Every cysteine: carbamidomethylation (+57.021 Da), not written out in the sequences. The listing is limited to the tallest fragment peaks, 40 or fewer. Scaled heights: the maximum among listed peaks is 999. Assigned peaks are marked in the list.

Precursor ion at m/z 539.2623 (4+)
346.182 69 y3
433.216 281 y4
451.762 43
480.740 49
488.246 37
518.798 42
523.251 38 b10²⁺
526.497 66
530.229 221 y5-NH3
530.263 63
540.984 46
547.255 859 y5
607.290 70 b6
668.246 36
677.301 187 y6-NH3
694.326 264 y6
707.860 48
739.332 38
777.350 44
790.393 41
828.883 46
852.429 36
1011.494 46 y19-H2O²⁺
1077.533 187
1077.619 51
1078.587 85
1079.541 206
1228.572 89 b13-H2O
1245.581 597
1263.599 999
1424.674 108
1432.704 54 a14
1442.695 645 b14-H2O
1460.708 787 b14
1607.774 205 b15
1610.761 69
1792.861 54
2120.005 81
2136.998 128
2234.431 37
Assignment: NHVAGQMLHGGGSK(+86.04)FNSGNR [possible]
Measured neutral mass: 2153.020 Da

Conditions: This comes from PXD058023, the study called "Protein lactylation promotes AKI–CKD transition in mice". The biological material was derived from Mus musculus. Experimental condition: material: kidney. Protease used: trypsin. Source instrument: timsTOF Pro. Where isotope peaks gave a fragment's charge, it was converted to its singly charged m/z.